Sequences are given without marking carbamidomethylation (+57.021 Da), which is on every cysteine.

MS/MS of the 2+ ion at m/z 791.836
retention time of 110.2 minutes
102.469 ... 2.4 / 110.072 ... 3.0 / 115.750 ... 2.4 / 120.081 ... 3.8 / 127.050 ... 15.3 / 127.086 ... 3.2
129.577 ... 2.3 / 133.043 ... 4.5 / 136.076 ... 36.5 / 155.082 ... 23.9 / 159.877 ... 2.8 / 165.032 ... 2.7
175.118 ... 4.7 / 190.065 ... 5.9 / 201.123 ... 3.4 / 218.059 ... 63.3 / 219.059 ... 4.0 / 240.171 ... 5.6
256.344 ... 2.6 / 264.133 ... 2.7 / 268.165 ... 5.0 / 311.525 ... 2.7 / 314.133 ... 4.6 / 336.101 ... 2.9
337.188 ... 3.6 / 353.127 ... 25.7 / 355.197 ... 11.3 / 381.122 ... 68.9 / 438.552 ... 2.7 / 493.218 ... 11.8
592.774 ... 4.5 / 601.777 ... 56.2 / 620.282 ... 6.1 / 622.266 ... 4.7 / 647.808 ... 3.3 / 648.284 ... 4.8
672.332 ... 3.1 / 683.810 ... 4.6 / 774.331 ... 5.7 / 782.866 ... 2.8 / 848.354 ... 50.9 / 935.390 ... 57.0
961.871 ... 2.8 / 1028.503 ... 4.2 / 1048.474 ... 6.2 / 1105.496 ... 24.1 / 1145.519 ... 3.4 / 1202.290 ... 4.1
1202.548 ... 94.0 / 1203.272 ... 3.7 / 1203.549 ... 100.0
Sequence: CGYPGISPEECASR
Confidence in the match: 0.99
PTMs: only the fixed ones; Chemical formula: C64H99N19O24S2; Calculated mass: 1581.6552 Da; Share of listed intensity explained: 87%; Backbone bonds with an ion: 9 of 13; Precursor neutral mass: 1581.657 Da; Order not shown by the fragments: C1-G2, P8-E9, C11-S13
Fragment ions: 1203.549 (y11+ iso1); 1202.548 (y11+); 381.122 (b3+); 218.059 (b2+); 935.390 (y8+); 601.777 (y11++); 848.354 (y7+); 136.076 (imm. Y); 353.127 (a3+); 1105.496 (y10+); 155.082 (internal PG); 493.218 (y4+); 355.197 (internal PGIS); 1048.474 (y9+); 620.282 (a6+); 190.065 (a2+); 268.165 (internal PGI); 648.284 (b6+); 175.118 (y1+); 622.266 (y5+); 314.133 (internal SPE); 592.774 (y11-H2O++); 133.043 (a1+); 201.123 (internal IS); 127.086 (internal PG-CO)

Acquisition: Sample species: Homo sapiens. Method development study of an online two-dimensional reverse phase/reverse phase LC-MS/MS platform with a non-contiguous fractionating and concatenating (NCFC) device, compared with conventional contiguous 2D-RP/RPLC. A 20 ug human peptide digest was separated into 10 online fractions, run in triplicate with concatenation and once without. Sample conditions: fraction: 07. The fragmentation method was HCD.